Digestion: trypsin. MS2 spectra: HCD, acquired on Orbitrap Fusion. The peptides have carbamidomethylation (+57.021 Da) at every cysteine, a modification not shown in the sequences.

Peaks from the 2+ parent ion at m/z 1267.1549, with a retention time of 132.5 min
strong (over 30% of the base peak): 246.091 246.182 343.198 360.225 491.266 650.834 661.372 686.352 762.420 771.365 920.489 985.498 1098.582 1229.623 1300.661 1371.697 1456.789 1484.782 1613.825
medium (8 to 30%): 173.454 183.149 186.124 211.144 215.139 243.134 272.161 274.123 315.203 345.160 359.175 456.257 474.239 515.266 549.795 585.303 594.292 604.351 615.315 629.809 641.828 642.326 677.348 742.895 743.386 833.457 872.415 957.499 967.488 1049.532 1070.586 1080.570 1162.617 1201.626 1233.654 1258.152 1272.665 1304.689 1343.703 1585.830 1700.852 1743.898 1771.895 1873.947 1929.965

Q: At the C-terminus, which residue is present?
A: K = lysine.

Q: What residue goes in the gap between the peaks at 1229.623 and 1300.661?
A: The peaks are 71.038 apart, matching alanine (A) with residue mass 71.037.

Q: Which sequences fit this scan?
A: EIGREGETLLMAAIESATGIMNVK
Conf.: high

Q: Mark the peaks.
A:
- 491.27: y_4
- 1371.70: b_13
- 360.23: y_3
- 1098.58: b_10
- 1229.62: b_11
- 1300.66: b_12
- 686.35: b_13^2
- 650.83: b_12^2
- 985.50: b_9
- 1484.78: b_14
- 246.09: internal-MN
- 343.20: y_3-17
- 246.18: y_2
- 661.37: y_6
- 1613.83: b_15
- 762.42: y_7
- 771.37: b_7
- 920.49: y_9
- 1456.79: a_14
- 1343.70: a_13
- 1201.63: a_11
- 1258.15: prec-18^2
- 474.24: y_4-17
- 1070.59: a_10
- 1049.53: y_10
- 1272.67: a_12
- 957.50: a_9
- 872.42: b_8
- 642.33: b_6
- 1743.90: a_17
- 604.35: y_5
- 1304.69: y_13
- 1771.90: b_17
- 1233.65: y_12
- 1929.97: b_19
- 1162.62: y_11
- 585.30: b_5
- 243.13: b_2
- 215.14: a_2
- 272.16: a_3
- 833.46: y_8
- 456.26: b_4
- 1585.83: a_15
- 345.16: internal-MNV
- 1700.85: b_16
- 641.83: b_12-18^2
- 742.90: b_14^2
- 1080.57: b_10-18
- 274.12: internal-MAA
- 359.18: internal-IMN
- 967.49: b_9-18
- 677.35: b_13-18^2

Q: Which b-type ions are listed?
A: b2, b4, b5, b6, b7, b8, b9, b10, b11, b12, b13, b14, b15, b16, b17 and b19.

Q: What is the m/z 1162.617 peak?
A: m/z 1162.617 represents y_11, namely the last 11 residues (IESATGIMNVK), charge 1+.

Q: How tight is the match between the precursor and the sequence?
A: Calculation gives m/z 1267.1537, hence an error of +1.0 ppm.